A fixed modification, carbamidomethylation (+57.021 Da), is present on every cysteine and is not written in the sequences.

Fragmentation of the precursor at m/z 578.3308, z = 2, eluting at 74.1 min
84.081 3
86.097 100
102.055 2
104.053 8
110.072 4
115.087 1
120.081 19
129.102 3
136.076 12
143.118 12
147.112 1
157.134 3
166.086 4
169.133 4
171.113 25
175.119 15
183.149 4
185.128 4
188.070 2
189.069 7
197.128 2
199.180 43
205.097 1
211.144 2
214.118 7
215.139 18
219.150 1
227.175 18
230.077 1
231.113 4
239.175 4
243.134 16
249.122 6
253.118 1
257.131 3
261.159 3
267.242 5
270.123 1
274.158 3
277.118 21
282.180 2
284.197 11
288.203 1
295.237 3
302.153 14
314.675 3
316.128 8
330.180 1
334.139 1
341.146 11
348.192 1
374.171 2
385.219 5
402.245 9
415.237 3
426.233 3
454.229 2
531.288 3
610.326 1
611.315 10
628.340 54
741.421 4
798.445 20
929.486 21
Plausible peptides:
- LLMGIPENLR (0.99)
Modifications: none
Mass error: -1.0 ppm
Explained intensity: 68%
Protein: UV excision repair protein RAD23 (RAD23, P32628)
Location: 183-192
Measured neutral mass: 1154.647 Da
Termini: one end was not made by the enzyme
Order taken from the database: none
Peaks accounted for:
immonium L/I 86.10
immonium E 102.06
immonium M 104.05
internal GI-CO 143.12
internal GI 171.11
y1 175.12
internal IP-CO 183.15
internal MG 189.07
a2 199.18
internal IP 211.14
b2 227.18
y2 288.20
internal LMG 302.15
y5++ 314.68
internal PEN 341.15
y3-NH3 385.22
y3 402.25
b4 415.24
internal IPEN 454.23
y4 531.29
y5-H2O 610.33
y5-NH3 611.32
y5 628.34
y6 741.42
y7 798.45
y8 929.49

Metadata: Sample species: Saccharomyces cerevisiae. Conditions of this sample: medium: YPD. The digestion used trypsin. Which instrument? Q Exactive HF.